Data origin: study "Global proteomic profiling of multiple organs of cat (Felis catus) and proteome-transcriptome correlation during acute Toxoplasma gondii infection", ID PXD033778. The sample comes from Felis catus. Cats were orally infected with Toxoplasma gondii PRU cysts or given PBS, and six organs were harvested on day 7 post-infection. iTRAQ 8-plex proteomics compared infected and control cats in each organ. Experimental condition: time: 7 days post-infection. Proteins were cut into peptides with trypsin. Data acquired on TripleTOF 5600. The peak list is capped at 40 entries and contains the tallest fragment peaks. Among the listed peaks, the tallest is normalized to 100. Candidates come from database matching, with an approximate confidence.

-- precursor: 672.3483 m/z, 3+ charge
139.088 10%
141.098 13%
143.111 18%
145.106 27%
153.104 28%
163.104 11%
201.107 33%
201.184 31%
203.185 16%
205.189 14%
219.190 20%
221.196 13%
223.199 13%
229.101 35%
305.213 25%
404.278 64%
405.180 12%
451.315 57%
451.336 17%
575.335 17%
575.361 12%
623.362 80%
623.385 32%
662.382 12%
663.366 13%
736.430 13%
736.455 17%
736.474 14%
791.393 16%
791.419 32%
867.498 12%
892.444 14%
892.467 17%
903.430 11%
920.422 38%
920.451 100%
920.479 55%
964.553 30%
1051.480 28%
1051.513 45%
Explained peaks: y1 451.315, y3 623.362, y4 736.455, y5 867.498, y6 964.553, b1 404.278, b3 575.335, b4 662.382, b5 791.419, b6 920.451, b7 1051.513, b6-NH3 903.430, a6 892.467, internal-MP-CO 201.107, internal-MP 229.101, tag ion 305.213
Assignment: [+304.2054]-VGNSEEMPMIGDK[+304.2054]
Match confidence: 0.99
Modified residues: an iTRAQ 8-plex tag on the N-terminus and an iTRAQ 8-plex tag on K13 | Molecular formula: C71[13C]14H143N21[15N]2O28S2 | Theoretical neutral mass: 2014.0325 Da | Error: -4.7 ppm | Intensity explained: 55% | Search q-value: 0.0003 | From protein: peptidylprolyl isomerase (FKBP5, A0ABI7ZQD1) | Protein positions: 40-52 | Taxon: Felis catus | Precursor neutral mass: 2014.023 Da | Residues whose order the peaks leave open: G2-N3, G11-D12